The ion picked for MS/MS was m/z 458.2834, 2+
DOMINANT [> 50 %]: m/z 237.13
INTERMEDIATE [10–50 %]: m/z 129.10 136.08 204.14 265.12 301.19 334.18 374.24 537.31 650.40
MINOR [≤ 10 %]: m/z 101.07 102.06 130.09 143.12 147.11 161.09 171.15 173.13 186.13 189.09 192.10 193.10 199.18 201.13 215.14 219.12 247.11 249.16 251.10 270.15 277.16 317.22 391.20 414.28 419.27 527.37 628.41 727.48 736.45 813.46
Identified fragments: y1-H2O at 129.10, y1-NH3 at 130.09, y1 at 147.11, a2 at 161.09, y2-H2O at 186.13, b2 at 189.09, y2 at 204.14, b3-H2O at 270.15, y3 at 301.19, y4 at 414.28, y5 at 527.37, y6 at 628.41, y7 at 727.48
Proposed peptide: TSVTLLPGK
Confidence: 90%
PTMs: none | Elemental formula: C41H74N10O13 | Calculated monoisotopic mass: 914.5437 Da | Precursor error: +9.3 ppm | Explained intensity: 25% | Backbone bonds with an ion: 7 of 8 | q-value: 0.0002 | From protein: DeoR/GlpR family DNA-binding transcription regulator (RAK27_07155, A0AAW9JT41) | Organism: Carnobacterium maltaromaticum | Residues the ladder does not order: T1-S2

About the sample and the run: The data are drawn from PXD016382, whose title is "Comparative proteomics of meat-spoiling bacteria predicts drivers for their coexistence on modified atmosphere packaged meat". Digested with trypsin. Instrument: Q Exactive HF-X (fragmentation by HCD).